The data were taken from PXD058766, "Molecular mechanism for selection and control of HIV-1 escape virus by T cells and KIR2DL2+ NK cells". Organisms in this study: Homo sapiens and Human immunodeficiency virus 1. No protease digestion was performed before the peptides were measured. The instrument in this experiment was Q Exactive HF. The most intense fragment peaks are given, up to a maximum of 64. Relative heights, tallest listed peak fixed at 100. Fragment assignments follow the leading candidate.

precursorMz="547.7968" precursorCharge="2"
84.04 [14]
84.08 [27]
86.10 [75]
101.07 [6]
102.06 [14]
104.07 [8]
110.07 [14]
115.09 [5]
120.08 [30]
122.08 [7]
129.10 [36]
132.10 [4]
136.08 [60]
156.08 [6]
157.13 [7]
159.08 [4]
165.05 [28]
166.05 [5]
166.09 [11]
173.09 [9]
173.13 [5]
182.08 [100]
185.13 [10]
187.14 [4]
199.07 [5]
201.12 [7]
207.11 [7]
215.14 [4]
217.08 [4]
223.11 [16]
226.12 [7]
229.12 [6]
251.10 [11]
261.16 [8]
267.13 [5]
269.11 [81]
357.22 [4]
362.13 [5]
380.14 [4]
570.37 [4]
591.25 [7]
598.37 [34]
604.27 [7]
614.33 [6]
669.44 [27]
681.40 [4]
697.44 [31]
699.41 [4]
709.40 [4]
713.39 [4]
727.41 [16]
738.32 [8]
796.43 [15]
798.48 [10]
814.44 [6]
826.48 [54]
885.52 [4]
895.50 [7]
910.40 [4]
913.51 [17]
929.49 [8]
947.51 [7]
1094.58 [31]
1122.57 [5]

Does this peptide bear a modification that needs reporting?
The answer is no.

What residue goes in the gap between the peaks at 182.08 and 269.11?
The gap amounts to 87.03; the matching residue is serine (S) at residue mass 87.03.

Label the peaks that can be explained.
84.04 [E-H2O immonium], 86.10 [L/I immonium], 101.07 [Q immonium], 102.06 [E immonium], 136.08 [Y immonium], 173.13 [a2], 182.08 [y1], 199.07 [internal-ES-H2O], 201.12 [b2], 217.08 [internal-ES], 229.12 [internal-VE], 251.10 [y2-H2O], 269.11 [y2], 357.22 [b3], 380.14 [y3-H2O], 570.37 [a5], 598.37 [b5], 669.44 [a6], 697.44 [b6], 798.48 [a7], 826.48 [b7], 885.52 [a8], 895.50 [b8-H2O], 913.51 [b8]

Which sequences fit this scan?
LSRLQVESY
Match confidence: 99%
Alternative assignments: none close

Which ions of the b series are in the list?
b2, b3, b5, b6, b7 and b8.

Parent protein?
Ectopic P granules protein 5 homolog (EPG5, Q9HCE0, Homo sapiens), residues 388 to 396.

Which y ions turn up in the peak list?
y1 and y2.